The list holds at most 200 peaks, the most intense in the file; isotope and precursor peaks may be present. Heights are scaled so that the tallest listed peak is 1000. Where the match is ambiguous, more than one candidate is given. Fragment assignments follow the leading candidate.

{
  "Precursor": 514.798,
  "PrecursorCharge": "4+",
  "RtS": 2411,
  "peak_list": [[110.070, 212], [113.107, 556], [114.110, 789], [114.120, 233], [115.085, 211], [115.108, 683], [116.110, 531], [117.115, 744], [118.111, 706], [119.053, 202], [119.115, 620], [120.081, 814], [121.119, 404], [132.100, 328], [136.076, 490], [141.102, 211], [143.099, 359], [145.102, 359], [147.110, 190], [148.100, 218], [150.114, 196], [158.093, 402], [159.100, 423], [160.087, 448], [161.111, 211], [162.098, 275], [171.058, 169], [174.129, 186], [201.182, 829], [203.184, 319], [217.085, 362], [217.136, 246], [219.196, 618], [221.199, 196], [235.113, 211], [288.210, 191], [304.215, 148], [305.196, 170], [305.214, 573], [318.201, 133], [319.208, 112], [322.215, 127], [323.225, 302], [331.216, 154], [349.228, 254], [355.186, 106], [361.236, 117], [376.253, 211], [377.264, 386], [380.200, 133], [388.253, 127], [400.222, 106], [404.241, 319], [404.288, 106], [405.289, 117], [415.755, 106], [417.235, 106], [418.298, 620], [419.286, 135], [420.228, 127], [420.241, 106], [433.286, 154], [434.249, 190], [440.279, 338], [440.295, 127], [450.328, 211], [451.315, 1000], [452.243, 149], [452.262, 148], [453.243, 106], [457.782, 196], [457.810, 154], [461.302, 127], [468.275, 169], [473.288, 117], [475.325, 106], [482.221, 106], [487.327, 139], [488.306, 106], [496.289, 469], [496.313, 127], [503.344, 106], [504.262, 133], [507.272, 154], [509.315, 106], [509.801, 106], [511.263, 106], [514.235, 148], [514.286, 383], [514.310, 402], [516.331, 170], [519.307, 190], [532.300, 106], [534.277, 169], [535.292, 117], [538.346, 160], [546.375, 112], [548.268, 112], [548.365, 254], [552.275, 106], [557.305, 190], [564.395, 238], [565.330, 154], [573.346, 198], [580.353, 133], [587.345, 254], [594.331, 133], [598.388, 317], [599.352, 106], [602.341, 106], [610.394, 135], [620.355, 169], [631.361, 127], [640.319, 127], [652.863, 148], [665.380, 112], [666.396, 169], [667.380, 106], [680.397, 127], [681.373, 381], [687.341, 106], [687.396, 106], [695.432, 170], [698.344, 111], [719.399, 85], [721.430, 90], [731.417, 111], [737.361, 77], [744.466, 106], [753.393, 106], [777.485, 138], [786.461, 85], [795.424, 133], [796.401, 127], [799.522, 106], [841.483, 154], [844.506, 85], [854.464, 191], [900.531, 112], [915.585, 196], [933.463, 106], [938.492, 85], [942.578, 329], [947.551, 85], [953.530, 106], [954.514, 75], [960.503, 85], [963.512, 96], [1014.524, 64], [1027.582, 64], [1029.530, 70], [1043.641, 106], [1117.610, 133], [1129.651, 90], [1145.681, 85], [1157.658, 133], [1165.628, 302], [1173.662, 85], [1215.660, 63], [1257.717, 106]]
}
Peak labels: 451.315 y1 +K[iTRAQ8plex], 598.388 y2 +F, 695.432 y3 +P, 434.249 b1 +[iTRAQ8plex]-E, 473.288 b5^2, 1173.662 b7 +VE, 587.345 b7^2, 652.863 b8^2 +M, 681.373 b9^2 +G, 1145.681 a7, 305.214 intact tag, 113.107 tag reporter, 114.110 tag reporter, 114.120 tag reporter, 115.108 tag reporter, 116.110 tag reporter, 117.115 tag reporter, 118.111 tag reporter, 119.115 tag reporter, 121.119 tag reporter
Best candidate: [iTRAQ8plex]-ELIREVEMGPFK[iTRAQ8plex] [90%]
Mods: an iTRAQ 8-plex tag on the N-terminus and an iTRAQ 8-plex tag on K12 | Chemical formula: C79[13C]14H154N22[15N]2O25S | Share of listed intensity explained: 25% | Bond coverage: 7 of 11 | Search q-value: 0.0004 | Measured neutral mass: 2055.163 Da | Stretches of unproven order: L2-E5, V6-E7

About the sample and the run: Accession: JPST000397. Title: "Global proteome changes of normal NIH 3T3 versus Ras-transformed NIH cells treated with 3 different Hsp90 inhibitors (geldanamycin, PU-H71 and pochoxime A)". Biological source: Mus musculus. Experimental condition: material: cultured fibroblast cells; time: 24 h treatment; medium: DMEM with 10% fetal bovine serum; mixed in run: normal NIH-3T3 and Ras-transformed NIH-3T3 cells treated with vehicle (DMSO), geldanamycin, PU-H71 or pochoxime A. Protease: trypsin. Acquired on TripleTOF 5600.